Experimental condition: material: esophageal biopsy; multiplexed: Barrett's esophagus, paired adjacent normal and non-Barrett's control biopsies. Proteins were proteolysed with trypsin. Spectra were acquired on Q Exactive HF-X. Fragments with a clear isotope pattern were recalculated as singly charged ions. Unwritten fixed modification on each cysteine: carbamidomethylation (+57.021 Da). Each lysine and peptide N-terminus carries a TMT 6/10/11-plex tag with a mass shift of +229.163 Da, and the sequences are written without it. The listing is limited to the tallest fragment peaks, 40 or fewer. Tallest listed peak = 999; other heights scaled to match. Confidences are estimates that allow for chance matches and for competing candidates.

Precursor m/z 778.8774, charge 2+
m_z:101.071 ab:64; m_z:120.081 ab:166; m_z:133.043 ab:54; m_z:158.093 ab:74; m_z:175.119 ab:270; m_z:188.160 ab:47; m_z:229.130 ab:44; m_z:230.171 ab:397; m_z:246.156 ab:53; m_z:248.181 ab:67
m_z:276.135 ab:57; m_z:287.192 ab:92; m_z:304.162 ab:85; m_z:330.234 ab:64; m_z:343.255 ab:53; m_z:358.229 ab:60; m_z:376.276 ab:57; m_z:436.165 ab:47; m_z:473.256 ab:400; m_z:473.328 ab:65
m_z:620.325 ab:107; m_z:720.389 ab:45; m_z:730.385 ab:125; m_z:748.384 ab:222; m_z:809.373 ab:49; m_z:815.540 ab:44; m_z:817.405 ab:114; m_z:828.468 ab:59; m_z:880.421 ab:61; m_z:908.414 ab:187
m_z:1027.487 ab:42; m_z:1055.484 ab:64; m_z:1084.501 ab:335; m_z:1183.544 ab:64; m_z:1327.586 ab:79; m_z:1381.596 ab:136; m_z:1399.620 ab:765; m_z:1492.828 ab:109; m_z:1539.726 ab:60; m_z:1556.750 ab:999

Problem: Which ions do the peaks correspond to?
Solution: 175.12 -> y1 +R, 246.16 -> y2 +A, 809.37 -> y6, 1084.50 -> y8 +FQ, 287.19 -> b1 +G, 358.23 -> b2 +A, 473.26 -> b3 +D, 620.33 -> b4 +F, 748.38 -> b5 +Q, 908.41 -> b6 +C, 1055.48 -> b7 +F, 1183.54 -> b8 +Q, 158.09 -> y1-17, 229.13 -> y2-17, 330.23 -> a2, 720.39 -> a5, 880.42 -> a6, 1027.49 -> a7, 1556.75 -> prec, 276.14 -> int(FQ), 436.17 -> int(FQC), 101.07 -> Imm-Q, 120.08 -> Imm-F, 133.04 -> Imm-C(cam), 230.17 -> tag ion

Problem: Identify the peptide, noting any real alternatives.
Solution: GADFQCFQQAR, probability 99%

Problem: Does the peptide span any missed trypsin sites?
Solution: No site was missed.

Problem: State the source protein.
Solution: Collagen alpha-1(XVIII) chain (COL18A1, P39060), residues 1599 to 1609.

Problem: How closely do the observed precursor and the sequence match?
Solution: Calc. m/z 778.8775, error -0.1 ppm.